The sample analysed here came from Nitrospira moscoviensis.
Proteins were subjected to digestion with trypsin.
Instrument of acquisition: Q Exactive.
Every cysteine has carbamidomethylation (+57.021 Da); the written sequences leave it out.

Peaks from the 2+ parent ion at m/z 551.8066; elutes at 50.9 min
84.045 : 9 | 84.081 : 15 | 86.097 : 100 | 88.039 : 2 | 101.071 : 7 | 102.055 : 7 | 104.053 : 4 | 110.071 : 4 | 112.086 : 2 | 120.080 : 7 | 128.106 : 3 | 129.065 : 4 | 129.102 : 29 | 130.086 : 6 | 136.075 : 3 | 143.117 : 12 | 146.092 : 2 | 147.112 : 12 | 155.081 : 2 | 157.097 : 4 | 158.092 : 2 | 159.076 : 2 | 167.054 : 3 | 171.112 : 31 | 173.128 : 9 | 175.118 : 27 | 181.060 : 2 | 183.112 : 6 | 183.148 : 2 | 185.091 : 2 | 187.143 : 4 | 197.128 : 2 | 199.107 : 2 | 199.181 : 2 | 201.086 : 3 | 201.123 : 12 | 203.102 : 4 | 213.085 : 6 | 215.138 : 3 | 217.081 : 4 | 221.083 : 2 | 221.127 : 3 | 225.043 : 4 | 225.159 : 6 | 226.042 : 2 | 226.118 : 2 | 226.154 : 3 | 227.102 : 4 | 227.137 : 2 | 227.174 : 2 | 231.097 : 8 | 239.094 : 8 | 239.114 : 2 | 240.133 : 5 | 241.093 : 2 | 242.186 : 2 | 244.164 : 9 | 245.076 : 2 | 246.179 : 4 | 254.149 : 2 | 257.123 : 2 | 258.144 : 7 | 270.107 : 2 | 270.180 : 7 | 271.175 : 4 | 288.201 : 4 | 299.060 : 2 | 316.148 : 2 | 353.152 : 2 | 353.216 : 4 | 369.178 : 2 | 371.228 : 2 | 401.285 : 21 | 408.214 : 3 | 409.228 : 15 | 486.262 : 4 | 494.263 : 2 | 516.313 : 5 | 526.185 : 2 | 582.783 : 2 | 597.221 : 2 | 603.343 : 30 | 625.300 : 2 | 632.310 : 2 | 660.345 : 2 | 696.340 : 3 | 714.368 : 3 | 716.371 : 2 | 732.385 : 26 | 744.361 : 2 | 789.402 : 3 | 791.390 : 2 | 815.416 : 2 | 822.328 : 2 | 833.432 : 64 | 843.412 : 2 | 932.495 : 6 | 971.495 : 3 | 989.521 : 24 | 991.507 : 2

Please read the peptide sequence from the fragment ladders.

The precursor at m/z 551.8066 with charge 2+ has a neutral mass of 1101.599 Da.

The y-ion series, read from the C-terminus, with a start of 19.018 (water plus a proton):
y1 175.118: +156.100 = R
y2 288.201: +113.083 = L/I
y3 401.285: +113.084 = L/I
y4 516.313: +115.028 = D
y5 603.343: +87.030 = S
y6 732.385: +129.042 = E
y7 833.432: +101.047 = T
y8 932.495: +99.063 = V
y9 989.521: +57.026 = G
Whole peptide (MH+) minus the last y ion: 113.08 = L/I

Take a proton (1.007) as the start and read the b series from the N-terminus:
b2 171.112: +170.105 = a gap that could be A + V, or G + L/I
b3 270.180: +99.068 = V
b4 371.228: +101.048 = T
b 815.416: +444.188 = a gap, not read here
End of the b ladder to MH+ - H2O: 269.18 = a gap that could be L/I + R

Peptide match LGVTESDLIR; calc. mass 1101.603 Da. The steps do not tell L from I, so the letters chosen there are not shown by the ladders.

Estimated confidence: high
Assignments:
86.097	immonium L/I
833.432	y7
171.112	b2
603.343	y5
129.102	internal-GV-CO
175.118	y1
732.385	y6
989.521	y9
401.285	y3
201.123	internal-VT
143.117	a2
173.128	internal-VT-CO
84.045	immonium E-H2O
231.097	internal-TE
270.180	b3
102.055	immonium E
258.144	internal-GVT
932.495	y8
213.085	internal-TE-H2O
183.112	internal-VT-H2O
516.313	y4
240.133	internal-GVT-H2O
203.102	internal-TE-CO
486.262	y9-H2O^2+
288.201	y2
353.216	b4-H2O
271.175	y2-NH3
157.097	internal-GV
217.081	internal-ES
714.368	y6-H2O
408.214	y7-H2O^2+
88.039	immonium D
316.148	internal-SDL
815.416	b8
371.228	b4
112.086	immonium R-NH3
158.092	y1-NH3
242.186	a3
199.181	internal-LI-CO
227.174	internal-LI